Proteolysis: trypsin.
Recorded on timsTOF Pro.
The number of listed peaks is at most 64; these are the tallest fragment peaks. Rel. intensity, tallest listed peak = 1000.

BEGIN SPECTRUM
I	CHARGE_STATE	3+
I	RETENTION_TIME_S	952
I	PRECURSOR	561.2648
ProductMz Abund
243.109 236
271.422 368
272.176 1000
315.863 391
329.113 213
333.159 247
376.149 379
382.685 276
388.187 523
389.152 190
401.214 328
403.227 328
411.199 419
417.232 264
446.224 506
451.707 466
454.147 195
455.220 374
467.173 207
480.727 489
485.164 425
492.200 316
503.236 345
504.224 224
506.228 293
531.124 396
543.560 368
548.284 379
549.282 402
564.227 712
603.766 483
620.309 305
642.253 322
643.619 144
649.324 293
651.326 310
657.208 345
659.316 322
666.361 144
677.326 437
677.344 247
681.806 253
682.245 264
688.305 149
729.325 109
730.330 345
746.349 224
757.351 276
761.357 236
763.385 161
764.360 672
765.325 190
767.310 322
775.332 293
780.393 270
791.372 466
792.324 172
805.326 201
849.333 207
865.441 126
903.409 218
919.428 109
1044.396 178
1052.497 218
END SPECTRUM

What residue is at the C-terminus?
The residue is arginine (R).

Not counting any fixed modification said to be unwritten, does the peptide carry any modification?
No modifications to list.

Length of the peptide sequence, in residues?
14 residues long.

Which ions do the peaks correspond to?
272.176: y2 +PR, 401.214: y3 +E, 548.284: y4 +F, 677.326: y5 +E, 791.372: y6 +N, 919.428: y7 +Q, 649.324: b6, 763.385: b7 +N, 446.224: b8++ +Q, 503.236: b9++ +N, 659.316: y5-H2O, 451.707: y7-NH3++, 746.349: b7-NH3

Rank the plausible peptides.
- GKTQYANQNEFEPR [confident]

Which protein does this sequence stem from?
TonB-dependent receptor (CCNA_01021, A0A0H3C6A4), residues 1015 to 1028.

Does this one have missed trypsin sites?
Uncut after K2; total 1.

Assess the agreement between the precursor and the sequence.
theoretical_mz=561.2691; error=-7.7 ppm.